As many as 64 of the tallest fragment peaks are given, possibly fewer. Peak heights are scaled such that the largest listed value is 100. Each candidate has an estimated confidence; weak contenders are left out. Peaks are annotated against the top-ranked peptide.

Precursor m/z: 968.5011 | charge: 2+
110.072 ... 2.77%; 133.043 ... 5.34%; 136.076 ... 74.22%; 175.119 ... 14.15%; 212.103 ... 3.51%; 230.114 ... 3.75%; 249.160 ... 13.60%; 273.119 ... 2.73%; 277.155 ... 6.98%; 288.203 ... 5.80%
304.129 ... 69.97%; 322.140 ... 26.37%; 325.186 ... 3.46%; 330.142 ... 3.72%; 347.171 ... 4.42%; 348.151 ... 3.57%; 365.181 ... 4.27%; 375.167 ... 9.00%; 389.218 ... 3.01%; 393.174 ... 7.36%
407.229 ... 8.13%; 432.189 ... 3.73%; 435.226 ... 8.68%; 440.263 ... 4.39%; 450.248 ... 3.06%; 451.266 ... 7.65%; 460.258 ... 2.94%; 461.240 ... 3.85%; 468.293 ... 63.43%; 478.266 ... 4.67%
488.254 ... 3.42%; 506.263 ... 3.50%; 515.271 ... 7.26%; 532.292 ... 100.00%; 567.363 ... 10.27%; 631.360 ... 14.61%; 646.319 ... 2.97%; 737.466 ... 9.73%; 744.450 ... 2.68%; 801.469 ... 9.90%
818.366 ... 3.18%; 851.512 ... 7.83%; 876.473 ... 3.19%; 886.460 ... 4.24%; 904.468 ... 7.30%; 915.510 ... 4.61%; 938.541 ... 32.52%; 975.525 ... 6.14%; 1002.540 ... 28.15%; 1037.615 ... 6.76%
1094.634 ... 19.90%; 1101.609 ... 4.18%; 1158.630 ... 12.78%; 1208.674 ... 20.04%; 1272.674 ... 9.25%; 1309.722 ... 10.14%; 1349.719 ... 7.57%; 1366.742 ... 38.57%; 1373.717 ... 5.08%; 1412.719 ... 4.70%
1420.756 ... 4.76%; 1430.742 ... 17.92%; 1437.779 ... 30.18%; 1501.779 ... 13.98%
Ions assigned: y1 = 175.119, y2 = 288.203, y4 = 532.292, y5 = 631.360, y6 = 744.450, y7 = 801.469, y8 = 915.510, y9 = 1002.540, y10 = 1101.609, y11 = 1158.630, y12 = 1272.674, y13 = 1373.717, y14 = 1430.742, b3 = 322.140, b4 = 435.226, b5 = 506.263, y4-CH4SO = 468.293, y5-CH4SO = 567.363, y7-CH4SO = 737.466, y8-CH4SO = 851.512, y9-CH4SO = 938.541, y10-CH4SO = 1037.615, y11-CH4SO = 1094.634, y12-CH4SO = 1208.674, y13-CH4SO = 1309.722, y14-CH4SO = 1366.742, y14-H2O = 1412.719, y15-CH4SO = 1437.779, b3-H2O = 304.129, b5-H2O = 488.254, b7-H2O = 646.319, b9-NH3 = 818.366, a4 = 407.229, a5 = 478.266, int. AGT-H2O = 212.103, int. AGT = 230.114, int. YI-CO = 249.160, int. GTN = 273.119, int. YI = 277.155, int. GTNG = 330.142, Y immonium = 136.076
Peptide: GTYIAGTNGVSNGLVPM[Oxidation]LR, near certain, 99%
Calculated mass: 1934.9884 Da | Bonds covered: 15 of 18 | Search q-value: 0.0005 | Residues the ladder does not order: G1-Y3, P16-M17

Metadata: Species in the dataset: Spodoptera frugiperda and Trichoplusia ni. Sample conditions: strain: Sf21; material: cells; extract: tryptic peptides, high pH reversed-phase prefractionated; method: MaxQuant Andromeda peak list, HCD FTMS. The digestion used trypsin. Fragment peaks have been charge-reduced to 1+ wherever their charge could be determined.